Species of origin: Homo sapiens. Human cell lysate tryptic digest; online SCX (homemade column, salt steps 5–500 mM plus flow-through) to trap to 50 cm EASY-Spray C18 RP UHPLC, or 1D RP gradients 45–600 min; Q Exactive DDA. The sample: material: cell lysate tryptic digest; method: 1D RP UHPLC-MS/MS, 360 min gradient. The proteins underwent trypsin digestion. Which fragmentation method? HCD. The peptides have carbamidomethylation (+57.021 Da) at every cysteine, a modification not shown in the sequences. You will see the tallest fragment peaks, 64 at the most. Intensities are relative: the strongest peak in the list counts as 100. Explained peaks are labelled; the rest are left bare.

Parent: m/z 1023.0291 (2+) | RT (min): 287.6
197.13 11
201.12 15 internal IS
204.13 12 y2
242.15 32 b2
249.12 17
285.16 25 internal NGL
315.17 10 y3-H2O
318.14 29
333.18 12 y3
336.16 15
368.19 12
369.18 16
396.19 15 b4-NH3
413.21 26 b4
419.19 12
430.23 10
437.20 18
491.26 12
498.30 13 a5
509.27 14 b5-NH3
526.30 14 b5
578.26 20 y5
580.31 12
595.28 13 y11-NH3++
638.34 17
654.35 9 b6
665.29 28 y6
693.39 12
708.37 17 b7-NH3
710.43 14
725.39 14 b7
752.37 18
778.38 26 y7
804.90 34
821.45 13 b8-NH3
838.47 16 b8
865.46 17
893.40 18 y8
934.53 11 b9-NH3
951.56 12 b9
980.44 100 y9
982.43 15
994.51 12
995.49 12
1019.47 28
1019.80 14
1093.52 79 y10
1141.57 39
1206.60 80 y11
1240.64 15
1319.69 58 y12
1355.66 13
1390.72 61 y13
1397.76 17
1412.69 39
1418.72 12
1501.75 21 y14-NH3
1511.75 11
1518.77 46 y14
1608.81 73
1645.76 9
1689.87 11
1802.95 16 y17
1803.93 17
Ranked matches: {"LQNGLQALLISDLSNMEGK isolated at M+1": "90%"}
Mods: none
Calculated monoisotopic mass: 2043.0670 Da
Intensity explained: 58%
From protein: Nardilysin (NRDC, O43847)
Location: 118-136
Organism: Homo sapiens
Stretches of unproven order: L1-Q2, N3-G4, N15-M16, G18-K19